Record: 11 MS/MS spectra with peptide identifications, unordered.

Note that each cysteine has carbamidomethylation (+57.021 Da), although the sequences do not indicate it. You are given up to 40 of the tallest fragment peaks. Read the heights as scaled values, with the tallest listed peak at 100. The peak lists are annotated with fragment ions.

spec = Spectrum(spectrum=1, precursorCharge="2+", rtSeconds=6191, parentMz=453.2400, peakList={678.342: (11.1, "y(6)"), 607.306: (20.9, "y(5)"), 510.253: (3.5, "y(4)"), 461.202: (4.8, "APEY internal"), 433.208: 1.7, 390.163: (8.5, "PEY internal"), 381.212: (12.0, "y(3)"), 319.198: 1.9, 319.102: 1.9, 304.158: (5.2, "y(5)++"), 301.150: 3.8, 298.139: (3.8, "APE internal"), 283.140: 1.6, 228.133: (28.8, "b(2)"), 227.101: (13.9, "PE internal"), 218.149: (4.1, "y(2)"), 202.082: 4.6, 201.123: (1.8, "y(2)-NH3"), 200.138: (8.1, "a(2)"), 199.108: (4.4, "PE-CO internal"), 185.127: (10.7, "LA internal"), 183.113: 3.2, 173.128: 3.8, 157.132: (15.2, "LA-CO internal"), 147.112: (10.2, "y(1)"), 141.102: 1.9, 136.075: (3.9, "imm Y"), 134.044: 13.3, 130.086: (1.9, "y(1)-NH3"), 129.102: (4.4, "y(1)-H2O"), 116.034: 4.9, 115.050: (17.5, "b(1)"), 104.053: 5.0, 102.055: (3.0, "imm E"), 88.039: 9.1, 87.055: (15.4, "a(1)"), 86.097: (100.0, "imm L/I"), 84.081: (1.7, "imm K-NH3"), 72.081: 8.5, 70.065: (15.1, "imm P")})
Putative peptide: (carb)-ALAPEYAK 99%
Molecular formula: C41H64N10O13; Theoretical neutral mass: 904.4654 Da; Bonds covered: 7 of 7; Organism: Homo sapiens; Neutral mass: 904.465 Da; Order not fixed by the main ion series: none

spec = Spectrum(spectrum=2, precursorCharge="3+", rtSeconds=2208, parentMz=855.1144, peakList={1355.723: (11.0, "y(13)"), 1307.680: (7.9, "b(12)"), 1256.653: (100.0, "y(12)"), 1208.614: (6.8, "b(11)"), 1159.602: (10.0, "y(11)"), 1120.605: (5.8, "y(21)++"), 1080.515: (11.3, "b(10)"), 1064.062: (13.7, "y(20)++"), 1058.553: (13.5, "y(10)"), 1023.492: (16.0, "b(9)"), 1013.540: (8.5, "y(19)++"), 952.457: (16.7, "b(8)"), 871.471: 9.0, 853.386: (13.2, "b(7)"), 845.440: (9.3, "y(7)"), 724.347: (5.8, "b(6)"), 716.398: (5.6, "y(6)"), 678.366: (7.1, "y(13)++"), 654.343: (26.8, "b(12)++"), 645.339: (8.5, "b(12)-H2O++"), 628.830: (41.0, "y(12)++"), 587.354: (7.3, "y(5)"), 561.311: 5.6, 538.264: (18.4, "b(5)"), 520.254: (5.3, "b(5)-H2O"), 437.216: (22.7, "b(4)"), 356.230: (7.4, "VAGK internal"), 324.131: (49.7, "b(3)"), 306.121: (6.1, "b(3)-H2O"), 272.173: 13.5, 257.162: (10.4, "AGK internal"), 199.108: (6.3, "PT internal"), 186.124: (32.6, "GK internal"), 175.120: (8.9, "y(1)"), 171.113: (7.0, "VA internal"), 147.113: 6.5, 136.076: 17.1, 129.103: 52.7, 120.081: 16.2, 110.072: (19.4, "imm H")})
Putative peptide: DAHLTWEVAGKVPTGGVEEGLLER 99%
Molecular formula: C113H179N31O37; Theoretical neutral mass: 2562.3078 Da; Bonds covered: 16 of 23; Neutral mass: 2562.321 Da; Order not fixed by the main ion series: D1-H3, G15-V17, G20-E23

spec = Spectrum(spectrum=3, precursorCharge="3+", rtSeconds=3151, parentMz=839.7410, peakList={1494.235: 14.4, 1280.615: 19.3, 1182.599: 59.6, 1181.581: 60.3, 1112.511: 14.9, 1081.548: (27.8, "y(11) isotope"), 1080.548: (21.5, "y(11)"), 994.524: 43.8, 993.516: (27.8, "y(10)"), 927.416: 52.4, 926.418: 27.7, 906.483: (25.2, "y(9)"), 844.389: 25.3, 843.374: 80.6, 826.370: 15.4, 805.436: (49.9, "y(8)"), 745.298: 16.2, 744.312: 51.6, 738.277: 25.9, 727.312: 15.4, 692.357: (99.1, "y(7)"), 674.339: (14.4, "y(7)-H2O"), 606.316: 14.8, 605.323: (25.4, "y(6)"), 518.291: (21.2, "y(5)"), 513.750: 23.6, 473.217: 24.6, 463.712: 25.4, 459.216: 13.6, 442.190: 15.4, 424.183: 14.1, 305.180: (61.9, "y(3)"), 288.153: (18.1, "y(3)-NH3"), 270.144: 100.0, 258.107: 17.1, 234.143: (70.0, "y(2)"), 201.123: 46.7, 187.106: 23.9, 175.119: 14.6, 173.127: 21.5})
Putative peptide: (carb)-M(ox)SGDLSSNVTVSVTSSTISSNVASK 90%
Molecular formula: C100H173N29O44S; Theoretical neutral mass: 2516.1912 Da; Bonds covered: 9 of 24; Organism: Homo sapiens; Neutral mass: 2516.201 Da; Order not fixed by the main ion series: M1-T14, N21-V22, S24-K25

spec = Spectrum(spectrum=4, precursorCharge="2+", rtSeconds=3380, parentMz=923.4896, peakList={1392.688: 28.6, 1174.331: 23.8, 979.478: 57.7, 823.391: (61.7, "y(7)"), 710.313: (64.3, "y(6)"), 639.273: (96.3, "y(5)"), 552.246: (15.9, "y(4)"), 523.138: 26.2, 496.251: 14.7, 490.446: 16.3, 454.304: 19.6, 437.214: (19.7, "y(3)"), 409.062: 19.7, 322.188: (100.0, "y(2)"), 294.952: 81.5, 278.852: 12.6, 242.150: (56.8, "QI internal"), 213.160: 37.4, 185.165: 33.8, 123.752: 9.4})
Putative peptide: (ac)-LVVQIDNAKLASDDFR 85%
Molecular formula: C81H132N22O27; Theoretical neutral mass: 1844.9632 Da; Bonds covered: 6 of 15; Organism: Homo sapiens; Neutral mass: 1844.965 Da; Order not fixed by the main ion series: L1-K9, F15-R16

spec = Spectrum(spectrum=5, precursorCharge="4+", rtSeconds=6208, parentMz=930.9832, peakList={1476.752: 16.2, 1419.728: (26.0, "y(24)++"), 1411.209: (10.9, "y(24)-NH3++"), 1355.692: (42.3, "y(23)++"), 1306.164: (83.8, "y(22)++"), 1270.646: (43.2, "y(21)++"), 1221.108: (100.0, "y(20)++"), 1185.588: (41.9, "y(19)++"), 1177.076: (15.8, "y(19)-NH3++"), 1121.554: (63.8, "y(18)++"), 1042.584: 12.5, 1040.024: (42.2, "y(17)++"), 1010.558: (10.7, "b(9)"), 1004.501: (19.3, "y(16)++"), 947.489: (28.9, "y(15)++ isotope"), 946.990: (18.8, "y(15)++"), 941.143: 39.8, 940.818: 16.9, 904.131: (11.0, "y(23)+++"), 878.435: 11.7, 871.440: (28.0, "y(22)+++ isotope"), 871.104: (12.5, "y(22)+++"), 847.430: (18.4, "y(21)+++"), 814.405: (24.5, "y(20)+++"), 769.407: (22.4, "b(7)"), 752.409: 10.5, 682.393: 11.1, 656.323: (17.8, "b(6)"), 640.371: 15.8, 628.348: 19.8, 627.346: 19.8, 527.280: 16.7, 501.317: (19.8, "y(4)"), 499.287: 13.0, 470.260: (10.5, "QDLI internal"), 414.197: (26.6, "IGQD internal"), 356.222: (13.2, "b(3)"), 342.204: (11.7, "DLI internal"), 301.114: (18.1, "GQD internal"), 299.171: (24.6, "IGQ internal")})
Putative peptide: LEIGQDLIQVAVAQYADTVRPEFYFNTHPTKR via the M+1 peak 90%
Molecular formula: C169H259N45O50; Theoretical neutral mass: 3718.9107 Da; Bonds covered: 14 of 31; Organism: Homo sapiens; Neutral mass: 3719.904 Da (M+1 peak); Order not fixed by the main ion series: L1-I3, G4-D6, T18-H28, P29-R32

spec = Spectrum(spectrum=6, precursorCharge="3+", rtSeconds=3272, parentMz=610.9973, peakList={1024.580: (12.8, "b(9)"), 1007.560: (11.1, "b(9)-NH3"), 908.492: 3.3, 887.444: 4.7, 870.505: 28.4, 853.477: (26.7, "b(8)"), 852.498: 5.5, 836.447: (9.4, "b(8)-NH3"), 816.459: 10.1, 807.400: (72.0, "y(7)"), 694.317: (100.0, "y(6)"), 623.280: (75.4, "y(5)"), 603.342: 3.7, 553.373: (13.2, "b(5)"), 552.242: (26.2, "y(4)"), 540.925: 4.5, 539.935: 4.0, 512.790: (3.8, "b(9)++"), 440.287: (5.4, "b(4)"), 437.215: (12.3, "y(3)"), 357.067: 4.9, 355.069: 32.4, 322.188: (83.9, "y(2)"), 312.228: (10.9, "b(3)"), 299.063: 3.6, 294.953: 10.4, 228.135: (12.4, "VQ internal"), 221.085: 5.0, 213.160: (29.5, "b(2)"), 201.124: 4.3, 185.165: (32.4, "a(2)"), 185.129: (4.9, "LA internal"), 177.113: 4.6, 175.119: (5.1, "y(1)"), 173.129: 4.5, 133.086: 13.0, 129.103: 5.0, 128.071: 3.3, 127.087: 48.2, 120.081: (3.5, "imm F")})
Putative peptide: LVVQIDNAK(carb)LAADDFR 99%
Molecular formula: C80H131N23O26; Theoretical neutral mass: 1829.9636 Da; Bonds covered: 12 of 15; Neutral mass: 1829.970 Da; Order not fixed by the main ion series: L1-V2, D6-A8

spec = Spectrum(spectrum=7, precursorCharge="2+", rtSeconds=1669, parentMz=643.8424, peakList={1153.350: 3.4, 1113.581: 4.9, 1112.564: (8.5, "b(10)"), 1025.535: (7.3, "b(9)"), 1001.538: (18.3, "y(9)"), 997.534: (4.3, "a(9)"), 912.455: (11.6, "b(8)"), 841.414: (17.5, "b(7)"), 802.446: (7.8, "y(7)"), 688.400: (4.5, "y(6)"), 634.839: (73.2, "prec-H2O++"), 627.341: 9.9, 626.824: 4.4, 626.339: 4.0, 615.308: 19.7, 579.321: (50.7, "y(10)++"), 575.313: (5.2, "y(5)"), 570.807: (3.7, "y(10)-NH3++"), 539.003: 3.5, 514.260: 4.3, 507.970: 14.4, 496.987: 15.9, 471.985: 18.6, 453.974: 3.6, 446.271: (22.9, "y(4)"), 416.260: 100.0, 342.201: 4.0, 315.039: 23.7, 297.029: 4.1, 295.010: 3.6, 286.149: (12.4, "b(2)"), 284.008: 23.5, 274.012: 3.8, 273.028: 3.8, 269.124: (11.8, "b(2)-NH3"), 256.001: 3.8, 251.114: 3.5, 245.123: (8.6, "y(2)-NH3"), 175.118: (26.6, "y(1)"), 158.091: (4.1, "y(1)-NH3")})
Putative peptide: ERAQNLEAISR 99%
Molecular formula: C52H91N19O19; Theoretical neutral mass: 1285.6739 Da; Bonds covered: 9 of 10; Organism: Homo sapiens; Neutral mass: 1285.670 Da; Order not fixed by the main ion series: A3-Q4

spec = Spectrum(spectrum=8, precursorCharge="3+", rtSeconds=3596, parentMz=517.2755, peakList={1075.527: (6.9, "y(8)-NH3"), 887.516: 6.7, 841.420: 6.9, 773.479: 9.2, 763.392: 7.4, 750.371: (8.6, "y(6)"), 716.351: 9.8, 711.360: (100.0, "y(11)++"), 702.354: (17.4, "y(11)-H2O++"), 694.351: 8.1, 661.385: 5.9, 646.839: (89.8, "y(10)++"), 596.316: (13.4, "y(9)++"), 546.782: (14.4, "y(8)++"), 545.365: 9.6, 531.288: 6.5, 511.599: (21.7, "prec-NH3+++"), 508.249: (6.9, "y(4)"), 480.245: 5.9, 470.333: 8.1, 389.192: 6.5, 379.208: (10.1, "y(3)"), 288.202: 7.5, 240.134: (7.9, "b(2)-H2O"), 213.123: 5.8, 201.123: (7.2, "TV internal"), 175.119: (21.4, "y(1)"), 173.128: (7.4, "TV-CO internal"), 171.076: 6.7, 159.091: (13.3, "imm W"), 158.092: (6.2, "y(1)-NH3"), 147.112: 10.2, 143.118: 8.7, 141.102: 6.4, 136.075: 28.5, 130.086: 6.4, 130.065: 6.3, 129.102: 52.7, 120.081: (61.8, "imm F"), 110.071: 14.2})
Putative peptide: KETVWRLEEFGR 99%
Molecular formula: C70H108N20O20; Theoretical neutral mass: 1548.8049 Da; Bonds covered: 8 of 11; Organism: Homo sapiens; Neutral mass: 1548.805 Da; Order not fixed by the main ion series: W5-R6, L7-E8, F10-G11

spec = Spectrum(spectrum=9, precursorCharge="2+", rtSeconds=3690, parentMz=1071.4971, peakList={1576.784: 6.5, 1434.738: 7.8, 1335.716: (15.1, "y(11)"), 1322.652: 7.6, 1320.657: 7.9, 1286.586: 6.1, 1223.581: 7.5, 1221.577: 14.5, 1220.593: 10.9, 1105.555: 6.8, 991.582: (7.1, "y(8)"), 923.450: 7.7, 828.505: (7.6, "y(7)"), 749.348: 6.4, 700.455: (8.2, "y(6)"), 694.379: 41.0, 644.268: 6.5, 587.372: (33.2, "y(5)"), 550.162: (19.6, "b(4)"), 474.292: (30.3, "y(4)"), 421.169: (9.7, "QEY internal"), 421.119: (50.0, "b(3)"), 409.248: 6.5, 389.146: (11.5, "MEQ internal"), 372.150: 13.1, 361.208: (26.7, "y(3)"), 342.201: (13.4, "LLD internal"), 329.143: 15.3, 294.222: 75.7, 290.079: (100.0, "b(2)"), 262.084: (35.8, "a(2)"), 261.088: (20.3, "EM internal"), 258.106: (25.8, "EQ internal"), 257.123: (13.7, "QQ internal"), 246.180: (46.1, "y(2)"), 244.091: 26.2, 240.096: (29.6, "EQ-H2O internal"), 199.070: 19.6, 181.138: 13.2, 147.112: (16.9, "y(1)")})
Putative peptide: CEMEQQSQEYQILLDVK via the M+1 peak 90%
Molecular formula: C90H145N23O33S2; Theoretical neutral mass: 2139.9817 Da; Bonds covered: 12 of 16; Organism: Homo sapiens; Neutral mass: 2140.980 Da (M+1 peak); Order not fixed by the main ion series: C1-E2, S7-E9

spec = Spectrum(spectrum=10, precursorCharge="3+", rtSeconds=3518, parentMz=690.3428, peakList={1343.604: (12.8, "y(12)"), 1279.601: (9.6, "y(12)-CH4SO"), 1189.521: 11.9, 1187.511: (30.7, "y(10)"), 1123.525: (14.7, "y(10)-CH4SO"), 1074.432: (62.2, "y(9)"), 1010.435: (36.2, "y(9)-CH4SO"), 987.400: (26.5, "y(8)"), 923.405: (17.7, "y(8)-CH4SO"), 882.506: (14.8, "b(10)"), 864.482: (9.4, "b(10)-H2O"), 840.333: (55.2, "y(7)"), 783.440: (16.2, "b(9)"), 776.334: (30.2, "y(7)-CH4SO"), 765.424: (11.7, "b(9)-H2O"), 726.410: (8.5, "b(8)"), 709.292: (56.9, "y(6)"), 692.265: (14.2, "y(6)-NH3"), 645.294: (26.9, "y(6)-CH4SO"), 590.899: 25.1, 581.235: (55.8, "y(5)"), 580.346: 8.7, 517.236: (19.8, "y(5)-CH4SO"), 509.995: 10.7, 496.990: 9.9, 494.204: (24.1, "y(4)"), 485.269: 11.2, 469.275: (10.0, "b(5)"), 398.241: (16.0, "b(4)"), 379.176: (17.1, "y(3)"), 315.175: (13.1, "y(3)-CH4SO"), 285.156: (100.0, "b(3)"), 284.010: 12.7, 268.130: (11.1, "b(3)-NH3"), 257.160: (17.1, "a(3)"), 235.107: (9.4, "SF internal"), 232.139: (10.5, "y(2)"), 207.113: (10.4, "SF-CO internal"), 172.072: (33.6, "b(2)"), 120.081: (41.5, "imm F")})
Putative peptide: NGLLASGIGVISFMQSDM(ox)GR 99%
Molecular formula: C87H145N25O29S2; Theoretical neutral mass: 2068.0081 Da; Bonds covered: 15 of 19; Organism: Homo sapiens; Neutral mass: 2068.007 Da; Order not fixed by the main ion series: N1-G2, S6-I8, G19-R20

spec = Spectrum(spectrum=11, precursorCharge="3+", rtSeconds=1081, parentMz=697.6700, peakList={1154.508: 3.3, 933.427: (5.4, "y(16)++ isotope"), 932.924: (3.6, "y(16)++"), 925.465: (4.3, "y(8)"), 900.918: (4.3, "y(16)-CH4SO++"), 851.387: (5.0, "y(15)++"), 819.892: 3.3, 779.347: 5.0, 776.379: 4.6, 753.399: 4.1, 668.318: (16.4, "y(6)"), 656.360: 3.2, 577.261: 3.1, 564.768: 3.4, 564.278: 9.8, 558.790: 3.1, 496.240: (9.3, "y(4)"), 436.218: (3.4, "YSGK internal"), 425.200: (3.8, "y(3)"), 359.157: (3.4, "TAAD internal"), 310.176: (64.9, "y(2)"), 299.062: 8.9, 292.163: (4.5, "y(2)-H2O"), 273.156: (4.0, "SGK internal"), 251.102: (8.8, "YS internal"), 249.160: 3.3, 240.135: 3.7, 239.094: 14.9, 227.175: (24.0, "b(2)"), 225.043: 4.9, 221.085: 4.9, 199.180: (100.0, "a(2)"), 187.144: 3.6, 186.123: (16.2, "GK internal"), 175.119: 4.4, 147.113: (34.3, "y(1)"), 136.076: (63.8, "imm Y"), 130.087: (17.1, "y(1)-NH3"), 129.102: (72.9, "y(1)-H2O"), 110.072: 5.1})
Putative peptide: LIYSGKQM(ox)NDEKTAADYK 90%
Molecular formula: C90H143N23O32S; Theoretical neutral mass: 2089.9990 Da; Bonds covered: 8 of 17; Organism: Homo sapiens; Neutral mass: 2089.988 Da; Order not fixed by the main ion series: S4-D10, E11-K12, T13-A14

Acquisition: Origin (species): Homo sapiens. Peptides were generated by digestion with trypsin. Spectra were acquired by HCD fragmentation.